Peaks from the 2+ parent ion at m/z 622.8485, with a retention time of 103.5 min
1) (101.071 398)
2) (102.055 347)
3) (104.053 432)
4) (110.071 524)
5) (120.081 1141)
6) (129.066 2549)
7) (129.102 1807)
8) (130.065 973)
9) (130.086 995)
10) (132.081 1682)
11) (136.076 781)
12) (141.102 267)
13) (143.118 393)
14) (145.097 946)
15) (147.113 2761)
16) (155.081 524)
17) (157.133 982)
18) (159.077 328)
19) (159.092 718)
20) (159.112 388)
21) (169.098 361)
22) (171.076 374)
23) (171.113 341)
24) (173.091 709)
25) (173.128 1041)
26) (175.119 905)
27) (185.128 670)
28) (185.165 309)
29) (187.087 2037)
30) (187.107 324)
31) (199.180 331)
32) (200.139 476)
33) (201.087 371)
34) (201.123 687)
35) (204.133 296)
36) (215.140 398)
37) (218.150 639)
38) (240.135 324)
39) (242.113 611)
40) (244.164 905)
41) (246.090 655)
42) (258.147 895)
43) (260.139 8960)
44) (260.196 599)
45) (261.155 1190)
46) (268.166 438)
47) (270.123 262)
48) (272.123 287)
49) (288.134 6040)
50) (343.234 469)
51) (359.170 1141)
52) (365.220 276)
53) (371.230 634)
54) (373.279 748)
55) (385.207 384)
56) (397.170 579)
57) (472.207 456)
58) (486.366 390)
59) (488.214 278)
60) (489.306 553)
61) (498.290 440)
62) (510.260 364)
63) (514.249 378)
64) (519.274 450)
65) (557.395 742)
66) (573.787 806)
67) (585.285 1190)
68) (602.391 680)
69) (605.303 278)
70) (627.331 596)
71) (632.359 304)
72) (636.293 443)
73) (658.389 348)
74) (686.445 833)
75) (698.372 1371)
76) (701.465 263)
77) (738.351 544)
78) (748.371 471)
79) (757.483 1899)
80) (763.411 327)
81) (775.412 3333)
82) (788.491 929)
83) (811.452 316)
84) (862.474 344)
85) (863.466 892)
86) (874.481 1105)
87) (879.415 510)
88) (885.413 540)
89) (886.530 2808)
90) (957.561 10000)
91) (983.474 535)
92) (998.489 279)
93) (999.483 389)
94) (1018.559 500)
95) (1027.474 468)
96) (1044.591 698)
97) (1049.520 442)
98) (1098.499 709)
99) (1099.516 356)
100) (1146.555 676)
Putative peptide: TWAEAEALLIK (prob. 99%)
Bonds covered: 9 of 10
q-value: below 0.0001
Observed mass: 1243.682 Da
Order not shown by the fragments: T1-W2
Fragment assignments: immonium E at 102.055; y1-H2O at 129.102; y1-NH3 at 130.086; y1 at 147.113; internal AL-CO at 157.133; immonium W at 159.092; internal AE-CO at 173.091; internal AL at 185.128; internal AE at 201.087; a2 at 260.139; y2 at 260.196; b2-H2O at 270.123; internal AEA at 272.123; b2 at 288.134; b3 at 359.170; y3 at 373.279; internal AEAL at 385.207; y4 at 486.366; b4 at 488.214; y5 at 557.395; y6 at 686.445; y7 at 757.483; y8 at 886.530; y9 at 957.561

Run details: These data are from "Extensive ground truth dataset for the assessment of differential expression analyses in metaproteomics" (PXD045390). The proteins underwent trypsin digestion. MS/MS on Orbitrap Exploris 480, fragmentation by HCD.